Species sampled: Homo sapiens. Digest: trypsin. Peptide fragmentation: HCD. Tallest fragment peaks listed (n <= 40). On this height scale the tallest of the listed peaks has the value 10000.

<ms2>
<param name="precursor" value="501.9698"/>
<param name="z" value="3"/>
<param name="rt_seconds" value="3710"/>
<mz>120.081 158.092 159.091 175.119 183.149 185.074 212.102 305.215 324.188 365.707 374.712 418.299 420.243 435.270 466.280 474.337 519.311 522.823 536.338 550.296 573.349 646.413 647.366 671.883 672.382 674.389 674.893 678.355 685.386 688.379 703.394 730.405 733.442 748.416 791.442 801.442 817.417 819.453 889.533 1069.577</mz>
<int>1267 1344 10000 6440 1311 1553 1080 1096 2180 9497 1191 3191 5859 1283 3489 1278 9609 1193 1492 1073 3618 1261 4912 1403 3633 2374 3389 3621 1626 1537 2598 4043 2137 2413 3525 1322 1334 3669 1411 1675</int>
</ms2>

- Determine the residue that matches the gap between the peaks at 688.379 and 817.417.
  The gap is 129.038, which matches glutamate (E), residue mass 129.043.

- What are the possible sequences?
  (tmtpro)-LLREDLWVR
Confidence: 0.99
Next best: none

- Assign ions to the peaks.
  158.092: y1-NH3, 159.091: W immonium, 175.119: y1, 305.215: whole tag, 418.299: b1, 466.280: b5++, 522.823: b6++, 573.349: y4, 688.379: y5, 817.417: y6, 1069.577: y8-NH3

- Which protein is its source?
  N-acetylglucosamine-6-phosphate deacetylase (AMDHD2, Q9Y303), residues 26 to 34.

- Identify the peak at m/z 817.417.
  That's y6 at m/z 817.417, in other words the last 6 residues (EDLWVR), charge 1+.